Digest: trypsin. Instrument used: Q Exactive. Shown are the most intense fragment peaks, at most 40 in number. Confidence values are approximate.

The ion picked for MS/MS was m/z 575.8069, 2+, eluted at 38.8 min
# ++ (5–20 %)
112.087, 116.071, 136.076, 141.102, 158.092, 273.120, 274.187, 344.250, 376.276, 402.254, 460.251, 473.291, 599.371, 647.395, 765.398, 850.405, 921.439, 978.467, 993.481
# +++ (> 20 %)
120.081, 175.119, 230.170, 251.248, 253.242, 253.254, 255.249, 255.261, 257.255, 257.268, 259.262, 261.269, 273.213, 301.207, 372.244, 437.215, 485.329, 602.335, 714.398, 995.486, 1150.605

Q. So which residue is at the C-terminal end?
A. R (arginine).

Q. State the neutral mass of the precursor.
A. 1149.599 Da. Working: subtract the proton mass 1.00728 from the m/z, then multiply by 2.

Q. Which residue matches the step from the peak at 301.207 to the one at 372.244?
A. The gap equals 71.037 and corresponds to alanine (A), which has a residue mass of 71.037.

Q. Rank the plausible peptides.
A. (+229.16)-AALNDFDR, 99%

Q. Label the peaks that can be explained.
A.
R-17 immonium	112.087
F immonium	120.081
y1-17	158.092
y1	175.119
intact tag	230.170
y2-17	273.120
a1	273.213
b1	301.207
a2	344.250
b2	372.244
y3	437.215
b3	485.329
b4	599.371
b5	714.398
y7	850.405
parent	1150.605